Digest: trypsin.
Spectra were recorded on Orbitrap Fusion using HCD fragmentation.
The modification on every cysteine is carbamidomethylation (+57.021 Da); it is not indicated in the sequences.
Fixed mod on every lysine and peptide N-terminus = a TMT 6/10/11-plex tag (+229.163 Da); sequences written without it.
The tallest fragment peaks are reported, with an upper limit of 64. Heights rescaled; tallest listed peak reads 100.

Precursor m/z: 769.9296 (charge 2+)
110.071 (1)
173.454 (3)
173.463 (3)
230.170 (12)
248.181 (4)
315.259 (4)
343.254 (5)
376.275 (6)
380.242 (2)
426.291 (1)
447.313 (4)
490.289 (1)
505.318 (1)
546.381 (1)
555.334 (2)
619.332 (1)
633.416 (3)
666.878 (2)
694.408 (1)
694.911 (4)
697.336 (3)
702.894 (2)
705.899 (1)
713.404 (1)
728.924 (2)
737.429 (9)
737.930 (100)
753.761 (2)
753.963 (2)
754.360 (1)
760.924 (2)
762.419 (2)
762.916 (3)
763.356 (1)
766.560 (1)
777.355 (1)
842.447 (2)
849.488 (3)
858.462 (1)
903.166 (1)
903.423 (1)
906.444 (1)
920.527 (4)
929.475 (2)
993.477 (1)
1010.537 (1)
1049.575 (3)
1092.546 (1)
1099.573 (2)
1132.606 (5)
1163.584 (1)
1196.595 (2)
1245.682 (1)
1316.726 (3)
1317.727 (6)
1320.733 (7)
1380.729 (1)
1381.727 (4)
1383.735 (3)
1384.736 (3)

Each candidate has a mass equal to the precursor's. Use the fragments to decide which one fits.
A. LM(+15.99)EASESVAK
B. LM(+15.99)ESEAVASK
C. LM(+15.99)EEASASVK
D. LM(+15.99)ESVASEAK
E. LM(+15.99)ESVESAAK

Chosen: A (LM(+15.99)EASESVAK). Match counts for b and y ions: 15 for A, 10 for B, 10 for C, 10 for D and 10 for E.

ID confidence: 0.99
What each peak is: intact tag (230.170); a1 (315.259); b1 (343.254); y1 (376.275); b2-64 (426.291); y2 (447.313); b2 (490.289); y3 (546.381); b3-64 (555.334); b3 (619.332); y4 (633.416); b5-64 (713.404); prec-64^2+ (737.930); prec-18^2+ (760.924); b6-64 (842.447); y6 (849.488); b6 (906.444); y7 (920.527); b7-64 (929.475); b7 (993.477); y8 (1049.575); b8 (1092.546); y9-64 (1132.606); b9 (1163.584); y9 (1196.595)